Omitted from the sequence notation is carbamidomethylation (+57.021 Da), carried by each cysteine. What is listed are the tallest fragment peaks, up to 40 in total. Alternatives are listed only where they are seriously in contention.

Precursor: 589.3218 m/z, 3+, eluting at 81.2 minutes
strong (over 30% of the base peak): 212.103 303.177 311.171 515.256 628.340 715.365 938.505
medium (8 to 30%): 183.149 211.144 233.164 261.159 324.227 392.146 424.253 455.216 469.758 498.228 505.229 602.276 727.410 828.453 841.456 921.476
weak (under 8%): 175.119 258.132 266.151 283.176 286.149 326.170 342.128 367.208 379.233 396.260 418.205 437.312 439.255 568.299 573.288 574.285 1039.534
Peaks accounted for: 175.119 -> y(1) | 303.177 -> y(2) | 418.205 -> y(3) | 515.256 -> y(4) | 258.132 -> y(4)^2 | 628.340 -> y(5) | 727.410 -> y(6) | 841.456 -> y(7) | 938.505 -> y(8) | 469.758 -> y(8)^2 | 261.159 -> b(2) | 505.229 -> b(4) | 602.276 -> b(5) | 715.365 -> b(6) | 828.453 -> b(7) | 286.149 -> y(2)-17 | 498.228 -> y(4)-17 | 921.476 -> y(8)-17 | 233.164 -> a(2) | 574.285 -> a(5) | 183.149 -> int PI-28 | 211.144 -> int PI | 212.103 -> int PN | 311.171 -> int PNV | 324.227 -> int PII | 326.170 -> int DPI | 342.128 -> int EDP | 392.146 -> int FED | 424.253 -> int IPNV | 439.255 -> int DPII | 455.216 -> int EDPI
Top hit: IFEDPIIPNVLPDQR
Match probability: 99%
Modified residues: none
Theoretical neutral mass: 1764.9410 Da
Bond coverage: 12 of 14
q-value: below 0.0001
Source protein: Aminoglycoside phosphotransferase domain-containing protein (SMACR_00446, A0A8S8ZSL1)
Protein positions: 115-129
Protein's organism: Sordaria macrospora
Neutral mass: 1764.944 Da

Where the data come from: This sample is of Sordaria macrospora origin. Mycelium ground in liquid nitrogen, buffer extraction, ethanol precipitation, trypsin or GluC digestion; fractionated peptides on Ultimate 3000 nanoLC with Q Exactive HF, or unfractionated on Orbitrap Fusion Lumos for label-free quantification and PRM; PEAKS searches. Conditions of this sample: strain: R19027 (wild type); genotype: wild type; genome: PRJNA391581; material: mycelium; time: 7 days; medium: BMM liquid medium; method: trypsin digestion, pH 8. Proteolysis was carried out with trypsin.